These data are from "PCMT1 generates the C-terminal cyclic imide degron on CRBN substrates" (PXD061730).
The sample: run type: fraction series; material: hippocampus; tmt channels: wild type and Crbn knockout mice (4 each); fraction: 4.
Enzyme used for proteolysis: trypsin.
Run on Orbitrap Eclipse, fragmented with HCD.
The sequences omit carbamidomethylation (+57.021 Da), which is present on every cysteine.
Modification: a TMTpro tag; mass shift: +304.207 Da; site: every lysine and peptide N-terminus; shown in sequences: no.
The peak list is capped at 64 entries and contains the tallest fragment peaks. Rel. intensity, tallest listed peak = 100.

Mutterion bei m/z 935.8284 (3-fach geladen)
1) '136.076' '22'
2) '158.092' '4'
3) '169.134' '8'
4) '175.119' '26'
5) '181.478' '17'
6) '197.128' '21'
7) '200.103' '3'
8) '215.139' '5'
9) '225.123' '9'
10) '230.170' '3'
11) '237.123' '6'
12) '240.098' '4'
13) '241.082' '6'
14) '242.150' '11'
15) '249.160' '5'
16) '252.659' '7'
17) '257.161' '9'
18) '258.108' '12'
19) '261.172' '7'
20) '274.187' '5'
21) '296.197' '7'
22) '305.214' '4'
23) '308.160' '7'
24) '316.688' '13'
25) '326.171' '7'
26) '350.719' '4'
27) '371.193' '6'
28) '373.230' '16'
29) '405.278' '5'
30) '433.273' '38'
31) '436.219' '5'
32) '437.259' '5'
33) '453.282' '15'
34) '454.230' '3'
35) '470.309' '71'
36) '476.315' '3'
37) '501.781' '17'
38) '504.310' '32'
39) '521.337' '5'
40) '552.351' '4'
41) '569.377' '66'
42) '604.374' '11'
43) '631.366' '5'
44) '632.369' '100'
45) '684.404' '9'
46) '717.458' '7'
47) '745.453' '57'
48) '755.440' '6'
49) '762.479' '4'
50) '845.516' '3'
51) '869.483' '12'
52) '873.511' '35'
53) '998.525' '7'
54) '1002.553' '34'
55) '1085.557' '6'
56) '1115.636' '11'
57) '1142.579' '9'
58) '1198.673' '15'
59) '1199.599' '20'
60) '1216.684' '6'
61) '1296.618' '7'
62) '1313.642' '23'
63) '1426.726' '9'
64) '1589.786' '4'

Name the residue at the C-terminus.
R = arginine.

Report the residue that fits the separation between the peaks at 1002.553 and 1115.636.
They sit 113.083 apart, and that matches leucine or isoleucine (L/I) (residue mass 113.084).

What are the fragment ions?
y1 175.119, y2 274.187, y4 470.309, y5 569.377, y6 684.404, y7 755.440, y8 869.483, y9 998.525, y10 1085.557, y11 1142.579, y12 1199.599, y13 1313.642, y14 1426.726, y15 1589.786, b1 433.273, b2 504.310, b3 632.369, b4 745.453, b5 873.511, b6 1002.553, b7 1115.636, b8 1216.684, y1-NH3 158.092, y2-NH3 257.161, y4-NH3 453.282, y5-NH3 552.351, y13-NH3 1296.618, b8-H2O 1198.673, a1 405.278, a2 476.315, a3 604.374, a4 717.458, a5 845.516, int. VP-CO 169.134, int. VP 197.128, int. AQ 200.103, int. LT 215.139, int. QE-H2O 240.098, int. QL 242.150, int. QE 258.108, int. VPV 296.197, int. LQE 371.193, immonium Y 136.076, cleaved tag 305.214

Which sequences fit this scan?
QAQLQELTYLNGGSENADVPVVR
Reliability: high, 99%

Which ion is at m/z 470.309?
Ion: y4. m/z: 470.309. Corresponds to the last 4 residues (PVVR), charge 1+.